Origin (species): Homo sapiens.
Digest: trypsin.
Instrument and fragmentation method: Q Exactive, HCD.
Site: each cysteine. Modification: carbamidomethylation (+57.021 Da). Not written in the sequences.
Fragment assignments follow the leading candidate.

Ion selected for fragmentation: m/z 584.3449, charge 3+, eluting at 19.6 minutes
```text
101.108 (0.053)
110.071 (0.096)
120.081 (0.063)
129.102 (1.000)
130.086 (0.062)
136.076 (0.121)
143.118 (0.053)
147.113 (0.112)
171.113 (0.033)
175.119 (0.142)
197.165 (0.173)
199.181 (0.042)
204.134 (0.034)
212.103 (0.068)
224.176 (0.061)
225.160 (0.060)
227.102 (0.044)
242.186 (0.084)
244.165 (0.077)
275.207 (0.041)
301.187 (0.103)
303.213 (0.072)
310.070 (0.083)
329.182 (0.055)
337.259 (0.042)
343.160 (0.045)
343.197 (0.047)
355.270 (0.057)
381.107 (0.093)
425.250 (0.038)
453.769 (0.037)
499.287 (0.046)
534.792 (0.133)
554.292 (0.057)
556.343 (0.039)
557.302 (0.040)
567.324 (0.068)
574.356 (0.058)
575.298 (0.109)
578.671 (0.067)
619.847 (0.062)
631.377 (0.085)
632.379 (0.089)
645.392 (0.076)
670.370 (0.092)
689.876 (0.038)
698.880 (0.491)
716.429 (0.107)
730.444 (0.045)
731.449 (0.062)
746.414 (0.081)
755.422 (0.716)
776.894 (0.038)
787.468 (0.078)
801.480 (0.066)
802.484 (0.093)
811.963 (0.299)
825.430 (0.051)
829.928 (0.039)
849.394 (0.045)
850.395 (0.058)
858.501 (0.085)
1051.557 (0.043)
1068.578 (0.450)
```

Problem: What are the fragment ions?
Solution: 101.108: a1, 129.102: y1-18, 130.086: y1-17, 143.118: int. IG-28, 147.113: y1, 171.113: int. IG, 224.176: b2-18, 225.160: b2-17, 242.186: b2, 244.165: y2, 301.187: y3, 329.182: int. GTAV, 337.259: b3-18, 343.160: int. SPTG, 343.197: int. IGTA, 355.270: b3, 499.287: y5, 534.792: y10^2, 578.671: precursor-17^3, 619.847: y12^2, 670.370: y13^2, 689.876: y14-18^2, 698.880: y14^2, 746.414: y15-18^2, 755.422: y15^2, 811.963: y16^2, 1051.557: y10-17, 1068.578: y10

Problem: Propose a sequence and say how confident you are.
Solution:
#1 KLIGTAVPQRTSPTGPK | 99%

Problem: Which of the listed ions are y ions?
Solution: y1, y2, y3, y5, y10, y12, y13, y14, y15 and y16.

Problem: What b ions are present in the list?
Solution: b2 and b3.

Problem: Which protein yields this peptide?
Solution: Microtubule-associated protein RP/EB family member 3 (MAPRE3, Q9UPY8), residues 151 to 167.

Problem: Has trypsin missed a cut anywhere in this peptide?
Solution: Total missed: 2 (after K1 and R10).